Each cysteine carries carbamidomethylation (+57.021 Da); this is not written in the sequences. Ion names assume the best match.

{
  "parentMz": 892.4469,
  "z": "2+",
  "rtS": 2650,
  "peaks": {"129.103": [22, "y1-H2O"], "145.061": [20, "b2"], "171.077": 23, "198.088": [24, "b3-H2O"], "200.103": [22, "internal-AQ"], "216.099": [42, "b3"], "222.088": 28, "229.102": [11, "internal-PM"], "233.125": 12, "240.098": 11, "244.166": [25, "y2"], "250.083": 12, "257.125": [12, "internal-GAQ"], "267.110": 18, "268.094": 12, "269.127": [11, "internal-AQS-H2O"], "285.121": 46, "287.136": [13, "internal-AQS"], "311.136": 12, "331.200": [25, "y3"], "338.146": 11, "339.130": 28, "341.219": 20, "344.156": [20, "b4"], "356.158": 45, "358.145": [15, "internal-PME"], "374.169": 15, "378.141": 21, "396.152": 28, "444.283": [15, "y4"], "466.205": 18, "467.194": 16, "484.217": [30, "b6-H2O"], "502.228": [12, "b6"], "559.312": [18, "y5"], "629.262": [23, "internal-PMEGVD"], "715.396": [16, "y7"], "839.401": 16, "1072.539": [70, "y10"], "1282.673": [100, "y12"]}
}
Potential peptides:
1. SGAQSAPLPMEGVDISPK (very high, 99%)
Mods: none | Elemental formula: C76H126N20O27S | Calculated mass: 1782.8822 Da | Precursor mass error: -1.7 ppm | Source protein: Peptidyl-prolyl cis-trans isomerase FKBP4 (FKBP4, Q02790) | Measured neutral mass: 1782.879 Da | Stretches of unproven order: S1-G2, S5-A6, P7-L8, P9-E11, G12-V13, P17-K18

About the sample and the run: Sample from Homo sapiens. Ion dissociation was performed by HCD.